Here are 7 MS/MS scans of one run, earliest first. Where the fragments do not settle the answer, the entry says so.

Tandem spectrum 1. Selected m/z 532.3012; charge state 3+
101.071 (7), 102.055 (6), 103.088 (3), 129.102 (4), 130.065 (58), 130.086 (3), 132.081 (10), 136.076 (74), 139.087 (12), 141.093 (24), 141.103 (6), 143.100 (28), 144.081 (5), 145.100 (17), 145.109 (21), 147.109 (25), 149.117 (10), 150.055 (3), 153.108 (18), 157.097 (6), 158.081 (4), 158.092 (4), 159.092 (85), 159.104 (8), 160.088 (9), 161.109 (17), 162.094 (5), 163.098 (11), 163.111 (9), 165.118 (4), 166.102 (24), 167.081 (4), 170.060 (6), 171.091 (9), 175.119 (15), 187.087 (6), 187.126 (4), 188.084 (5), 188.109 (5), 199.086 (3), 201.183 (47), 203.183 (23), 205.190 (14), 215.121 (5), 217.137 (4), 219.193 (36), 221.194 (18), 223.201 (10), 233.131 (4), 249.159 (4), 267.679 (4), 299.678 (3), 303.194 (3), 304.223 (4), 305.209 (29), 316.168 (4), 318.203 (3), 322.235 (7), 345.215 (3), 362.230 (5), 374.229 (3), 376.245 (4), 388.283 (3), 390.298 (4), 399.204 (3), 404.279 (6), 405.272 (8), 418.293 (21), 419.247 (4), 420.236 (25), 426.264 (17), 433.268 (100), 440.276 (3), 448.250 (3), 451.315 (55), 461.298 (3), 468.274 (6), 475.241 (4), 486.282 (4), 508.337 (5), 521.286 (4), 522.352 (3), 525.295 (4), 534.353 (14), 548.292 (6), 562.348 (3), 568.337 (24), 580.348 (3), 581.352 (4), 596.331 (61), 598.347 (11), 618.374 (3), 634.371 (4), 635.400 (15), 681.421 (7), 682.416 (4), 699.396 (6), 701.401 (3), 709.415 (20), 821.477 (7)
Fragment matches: 451.315 = y1 +K[iTRAQ8plex], 598.347 = y2 +M[Oxidation], 299.678 = y2 2+, 699.396 = y3 +T, 433.268 = b1 +[iTRAQ8plex]-Q, 596.331 = b2 +Y, 709.415 = b3 +I, 534.353 = y2-CH4SO, 267.679 = y2-CH4SO 2+, 635.400 = y3-CH4SO, 821.477 = y4-CH4SO, 405.272 = a1, 568.337 = a2, 681.421 = a3, 101.071 = Imm-Q, 136.076 = Imm-Y, 159.092 = Imm-W, 305.209 = intact tag
Matches:
* [iTRAQ8plex]-QYIWTM[Oxidation]K[iTRAQ8plex] with an M+1 precursor (98%)
Theoretical neutral mass: 1592.8846 Da; Protein match: Glucose-1-phosphate adenylyltransferase (glgC, B0JJI5); Protein positions: 106-112

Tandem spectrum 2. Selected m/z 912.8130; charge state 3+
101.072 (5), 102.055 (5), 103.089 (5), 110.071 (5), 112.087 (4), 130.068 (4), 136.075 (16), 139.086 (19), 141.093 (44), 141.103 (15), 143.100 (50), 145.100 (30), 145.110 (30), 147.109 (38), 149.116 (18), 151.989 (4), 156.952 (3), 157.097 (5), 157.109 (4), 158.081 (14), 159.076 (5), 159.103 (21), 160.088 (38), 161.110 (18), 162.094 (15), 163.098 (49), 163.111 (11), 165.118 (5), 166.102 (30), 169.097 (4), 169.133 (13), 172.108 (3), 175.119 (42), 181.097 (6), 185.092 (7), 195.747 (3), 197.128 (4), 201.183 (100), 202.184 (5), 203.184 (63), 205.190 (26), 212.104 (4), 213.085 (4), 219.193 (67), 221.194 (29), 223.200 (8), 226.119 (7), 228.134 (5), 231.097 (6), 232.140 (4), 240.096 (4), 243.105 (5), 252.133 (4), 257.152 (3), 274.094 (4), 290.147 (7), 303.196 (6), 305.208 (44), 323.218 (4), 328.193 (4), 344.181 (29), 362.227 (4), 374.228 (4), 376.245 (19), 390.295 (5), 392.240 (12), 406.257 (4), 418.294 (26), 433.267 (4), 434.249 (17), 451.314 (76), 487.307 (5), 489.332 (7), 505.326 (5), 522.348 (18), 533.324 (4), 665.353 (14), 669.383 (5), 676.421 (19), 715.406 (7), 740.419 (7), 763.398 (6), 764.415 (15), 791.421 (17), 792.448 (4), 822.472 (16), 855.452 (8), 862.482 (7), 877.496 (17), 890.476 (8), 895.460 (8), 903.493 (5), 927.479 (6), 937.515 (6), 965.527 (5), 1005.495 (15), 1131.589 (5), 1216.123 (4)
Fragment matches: 451.314 = y1 +K[iTRAQ8plex], 522.348 = y2 +A, 669.383 = y3 +M[Oxidation], 740.419 = y4 +A, 855.452 = y5 +D, 392.240 = b1 +[iTRAQ8plex]-S, 505.326 = b2 +I, 665.353 = b3 +C[Carbamidomethyl], 764.415 = b4 +V, 877.496 = b5 +L, 676.421 = y4-CH4SO, 862.482 = y6-CH4SO, 487.307 = b2-H2O, 102.055 = Imm-E, 305.208 = intact tag
Matches:
* [iTRAQ8plex]-SIC[Carbamidomethyl]VLSGTTTEQNLADAM[Oxidation]AK[iTRAQ8plex] with an M+2 precursor (85%)
* something else (15%)
Theoretical neutral mass: 2733.4138 Da; Protein match: Amino acid transport system substrate-binding protein (MAE_57080, B0JHW8); Protein positions: 160-179

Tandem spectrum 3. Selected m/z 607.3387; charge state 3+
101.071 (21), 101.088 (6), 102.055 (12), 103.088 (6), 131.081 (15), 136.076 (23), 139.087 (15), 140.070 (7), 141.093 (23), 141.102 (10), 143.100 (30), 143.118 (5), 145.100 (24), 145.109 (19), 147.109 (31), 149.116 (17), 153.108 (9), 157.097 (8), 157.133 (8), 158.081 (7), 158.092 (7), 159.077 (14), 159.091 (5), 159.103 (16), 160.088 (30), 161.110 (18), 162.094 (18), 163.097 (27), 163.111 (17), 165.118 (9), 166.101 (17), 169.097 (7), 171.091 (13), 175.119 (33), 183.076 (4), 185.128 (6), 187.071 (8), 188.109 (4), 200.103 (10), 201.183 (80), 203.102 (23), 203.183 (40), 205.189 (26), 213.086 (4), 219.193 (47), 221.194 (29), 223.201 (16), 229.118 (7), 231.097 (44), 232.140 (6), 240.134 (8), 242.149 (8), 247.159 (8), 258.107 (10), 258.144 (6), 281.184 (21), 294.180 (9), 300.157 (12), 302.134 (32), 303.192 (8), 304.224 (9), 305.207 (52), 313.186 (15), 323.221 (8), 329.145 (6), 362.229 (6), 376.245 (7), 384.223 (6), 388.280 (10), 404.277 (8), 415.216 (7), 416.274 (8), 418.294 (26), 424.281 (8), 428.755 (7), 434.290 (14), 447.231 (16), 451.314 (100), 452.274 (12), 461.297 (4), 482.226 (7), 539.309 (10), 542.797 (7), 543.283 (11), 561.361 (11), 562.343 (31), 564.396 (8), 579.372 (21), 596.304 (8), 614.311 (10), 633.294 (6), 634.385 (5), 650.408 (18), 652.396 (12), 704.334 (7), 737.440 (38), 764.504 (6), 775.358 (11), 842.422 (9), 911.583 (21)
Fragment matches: 451.314 = y1 +K[iTRAQ8plex], 579.372 = y2 +Q, 650.408 = y3 +A, 737.440 = y4 +S, 231.097 = b2 +TE, 302.134 = b3 +A, 415.216 = b4 +L, 543.283 = b5 +Q, 614.311 = b6 +A, 842.422 = b8 +LD, 434.290 = y1-NH3, 561.361 = y2-H2O, 562.343 = y2-NH3, 213.086 = b2-H2O, 596.304 = b6-H2O, 203.102 = a2, 240.134 = int(AVS-H2O), 242.149 = int(AAV), 258.107 = int(DAA), 258.144 = int(AVS), 313.186 = int(ALQ), 384.223 = int(ALQA), 101.071 = Imm-Q, 102.055 = Imm-E
Matches:
* TEALQALDAAVSAQK[iTRAQ8plex] (99%)
Theoretical neutral mass: 1818.9994 Da; Protein match: Methyl-accepting chemotaxis protein (MAE_08230, B0JQI6); Protein positions: 257-271

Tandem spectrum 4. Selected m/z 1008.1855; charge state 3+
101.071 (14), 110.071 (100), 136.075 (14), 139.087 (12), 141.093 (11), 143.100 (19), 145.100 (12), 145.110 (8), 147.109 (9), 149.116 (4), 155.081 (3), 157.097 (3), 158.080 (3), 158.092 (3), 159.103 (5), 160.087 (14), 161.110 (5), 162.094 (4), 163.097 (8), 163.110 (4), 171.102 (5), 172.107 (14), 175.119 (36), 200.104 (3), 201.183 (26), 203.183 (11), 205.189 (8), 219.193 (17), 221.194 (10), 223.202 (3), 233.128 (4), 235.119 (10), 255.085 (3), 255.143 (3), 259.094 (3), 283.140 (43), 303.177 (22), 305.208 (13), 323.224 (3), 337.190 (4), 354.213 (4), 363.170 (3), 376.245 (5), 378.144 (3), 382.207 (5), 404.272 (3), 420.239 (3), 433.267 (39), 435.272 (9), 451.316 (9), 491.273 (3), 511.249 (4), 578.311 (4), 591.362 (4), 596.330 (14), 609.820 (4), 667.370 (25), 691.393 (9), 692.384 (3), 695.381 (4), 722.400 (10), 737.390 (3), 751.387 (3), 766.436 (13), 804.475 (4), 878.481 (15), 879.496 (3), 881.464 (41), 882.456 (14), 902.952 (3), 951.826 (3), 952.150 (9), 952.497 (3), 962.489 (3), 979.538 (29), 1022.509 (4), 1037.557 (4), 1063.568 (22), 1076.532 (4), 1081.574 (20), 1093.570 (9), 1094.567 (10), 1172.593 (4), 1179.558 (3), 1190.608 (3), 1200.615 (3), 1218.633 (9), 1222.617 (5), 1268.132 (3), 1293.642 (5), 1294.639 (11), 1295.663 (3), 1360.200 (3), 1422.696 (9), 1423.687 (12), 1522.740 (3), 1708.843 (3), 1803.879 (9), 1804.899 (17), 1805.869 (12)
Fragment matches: 175.119 = y1 +R, 435.272 = y3 +FL, 591.362 = y5 +GV, 722.400 = y6 +M, 878.481 = y8 +GV, 979.538 = y9 +T, 1093.570 = y10 +N, 1222.617 = y11 +E, 1293.642 = y12 +A, 1422.696 = y13 +E, 1803.879 = y17, 433.267 = b1 +[iTRAQ8plex]-Q, 596.330 = b2 +Y, 667.370 = b3 +A, 766.436 = b4 +V, 881.464 = b5 +D, 1081.574 = b7 +VT, 1218.633 = b8 +H, 609.820 = b8 2+, 158.092 = y1-NH3, 1076.532 = y10-NH3, 962.489 = y18-NH3 2+, 578.311 = b2-H2O, 1063.568 = b7-H2O, 1200.615 = b8-H2O, 155.081 = int(PG), 157.097 = int(GV), 235.119 = int(HP), 283.140 = int(PGQ), 382.207 = int(PGQV), 511.249 = int(PGQVE), 101.071 = Imm-Q, 110.071 = Imm-H, 136.075 = Imm-Y, 1094.567 = y10 isotope, 1294.639 = y12 isotope
Matches:
* [iTRAQ8plex]-QYAVDVTHPGQVEAENTGVMGVFLR with an M+1 precursor (35%)
* [iTRAQ8plex]-QYAVDVTHPGQ[Deamidated]VEAENTGVMGVFLR (30%)
* [iTRAQ8plex]-QYAVDVTHPGQVEAEN[Deamidated]TGVMGVFLR (15%)
* something else (20%)
Protein match: Probable phosphoketolase (MAE_34870, B0JMM4); Protein positions: 392-416

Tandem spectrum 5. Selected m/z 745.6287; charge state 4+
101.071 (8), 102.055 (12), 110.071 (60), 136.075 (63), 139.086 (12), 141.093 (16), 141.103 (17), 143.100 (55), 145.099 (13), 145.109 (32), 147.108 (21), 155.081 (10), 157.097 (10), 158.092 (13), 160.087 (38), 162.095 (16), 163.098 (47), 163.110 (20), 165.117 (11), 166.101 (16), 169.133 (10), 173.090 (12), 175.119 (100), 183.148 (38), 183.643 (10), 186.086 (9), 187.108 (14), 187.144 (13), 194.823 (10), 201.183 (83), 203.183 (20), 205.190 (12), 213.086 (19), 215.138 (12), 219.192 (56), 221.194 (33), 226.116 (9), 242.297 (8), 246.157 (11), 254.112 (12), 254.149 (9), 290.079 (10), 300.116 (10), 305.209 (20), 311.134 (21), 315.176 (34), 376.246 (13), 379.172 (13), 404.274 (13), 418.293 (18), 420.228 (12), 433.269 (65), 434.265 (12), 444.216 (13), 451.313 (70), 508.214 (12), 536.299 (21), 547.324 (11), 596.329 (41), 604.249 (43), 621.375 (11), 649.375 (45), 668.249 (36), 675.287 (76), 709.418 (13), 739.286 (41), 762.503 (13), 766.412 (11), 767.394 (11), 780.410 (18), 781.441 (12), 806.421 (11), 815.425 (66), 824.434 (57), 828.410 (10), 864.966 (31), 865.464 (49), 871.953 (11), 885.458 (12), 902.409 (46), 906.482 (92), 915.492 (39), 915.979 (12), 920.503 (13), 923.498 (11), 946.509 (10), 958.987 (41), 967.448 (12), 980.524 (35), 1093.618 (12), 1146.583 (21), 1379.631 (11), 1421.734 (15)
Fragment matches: 175.119 = y1 +R, 379.172 = y3 +GM[Oxidation], 508.214 = y4 +E, 668.249 = y5 +C[Carbamidomethyl], 739.286 = y6 +A, 433.269 = b1 +[iTRAQ8plex]-Q, 596.329 = b2 +Y, 709.418 = b3 +I, 824.434 = b4 +D, 923.498 = b5 +V, 980.524 = b6 +G, 1093.618 = b7 +I, 1421.734 = b10 +AEQ, 815.425 = b12 2+ +HA, 864.966 = b13 2+ +V, 915.492 = b14 2+ +T, 158.092 = y1-NH3, 315.176 = y3-CH4SO, 444.216 = y4-CH4SO, 604.249 = y5-CH4SO, 675.287 = y6-CH4SO, 902.409 = y9-CH4SO, 806.421 = b4-H2O, 906.482 = b5-NH3, 186.086 = int(AGG), 101.071 = Imm-Q, 102.055 = Imm-E, 110.071 = Imm-H, 136.075 = Imm-Y, 305.209 = intact tag, 865.464 = b13 2+ isotope
Matches:
* [iTRAQ8plex]-QYIDVGIAEQHAVTLAGGLAC[Carbamidomethyl]EGM[Oxidation]R (99%)
Theoretical neutral mass: 2978.4897 Da; Protein match: 1-deoxy-D-xylulose-5-phosphate synthase (dxs, B0JL88); Protein positions: 362-386

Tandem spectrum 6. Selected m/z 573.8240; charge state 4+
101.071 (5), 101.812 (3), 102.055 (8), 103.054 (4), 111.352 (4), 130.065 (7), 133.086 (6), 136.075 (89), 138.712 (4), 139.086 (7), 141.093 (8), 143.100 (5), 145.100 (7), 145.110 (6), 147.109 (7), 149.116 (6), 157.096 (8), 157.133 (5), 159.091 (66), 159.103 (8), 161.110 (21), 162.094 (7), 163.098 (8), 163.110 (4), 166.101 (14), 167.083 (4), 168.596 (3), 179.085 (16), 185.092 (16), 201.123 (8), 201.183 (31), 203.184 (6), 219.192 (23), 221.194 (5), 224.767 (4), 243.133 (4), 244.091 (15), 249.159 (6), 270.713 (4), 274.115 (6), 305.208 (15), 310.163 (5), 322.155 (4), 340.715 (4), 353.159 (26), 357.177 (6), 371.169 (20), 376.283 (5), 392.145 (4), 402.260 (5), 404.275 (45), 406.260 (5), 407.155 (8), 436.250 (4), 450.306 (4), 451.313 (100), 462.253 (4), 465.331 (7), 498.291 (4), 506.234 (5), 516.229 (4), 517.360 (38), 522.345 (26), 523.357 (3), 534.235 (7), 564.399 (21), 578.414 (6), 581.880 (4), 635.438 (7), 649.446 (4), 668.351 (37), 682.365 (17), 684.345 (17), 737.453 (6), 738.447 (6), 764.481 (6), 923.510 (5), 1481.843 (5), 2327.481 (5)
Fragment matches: 451.313 = y1 +K[iTRAQ8plex], 522.345 = y2 +A, 635.438 = y3 +L, 404.275 = b1 +[iTRAQ8plex]-V, 517.360 = b2 +I, 737.453 = b4 +YG, 923.510 = b6 +AD, 376.283 = a1, 244.091 = int(GAD), 407.155 = int(YGAD), 101.071 = Imm-Q, 136.075 = Imm-Y, 305.208 = intact tag
Matches:
* [iTRAQ8plex]-VIYGADAASFLQDLAK[iTRAQ8plex] with an M+2 precursor (50%)
* [iTRAQ8plex]-VIYGADAASFLQ[Deamidated]DLAK[iTRAQ8plex] with an M+1 precursor (35%)
* something else (15%)
Protein match: Dihydrolipoamide acetyltransferase component of pyruvate dehydrogenase complex (MAE_59640, B0JJ78); Protein positions: 393-408

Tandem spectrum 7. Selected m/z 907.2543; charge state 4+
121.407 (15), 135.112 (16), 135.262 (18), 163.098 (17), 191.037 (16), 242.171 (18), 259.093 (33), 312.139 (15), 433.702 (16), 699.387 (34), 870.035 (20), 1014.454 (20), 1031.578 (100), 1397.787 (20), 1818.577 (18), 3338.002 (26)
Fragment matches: 1031.578 = y9, 1397.787 = b9, 699.387 = b9 2+
Matches:
* [iTRAQ8plex]-GDTATGGTK[iTRAQ8plex]PAIVETGAQVMVPLFISIGER with an M+2 precursor (60%)
* something else (40%)

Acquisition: Species: Microcystis aeruginosa. Cells ground in liquid nitrogen, TCA/acetone precipitation, SDT lysis, FASP trypsin digestion, 8-plex iTRAQ labelling, pooled, SCX fractionation into 15 fractions, C18 nanoLC-MS/MS (60 min) on Q Exactive, positive mode, top-10 HCD. Protease used: trypsin. The instrument in this experiment was Q Exactive HF; ions were fragmented by HCD.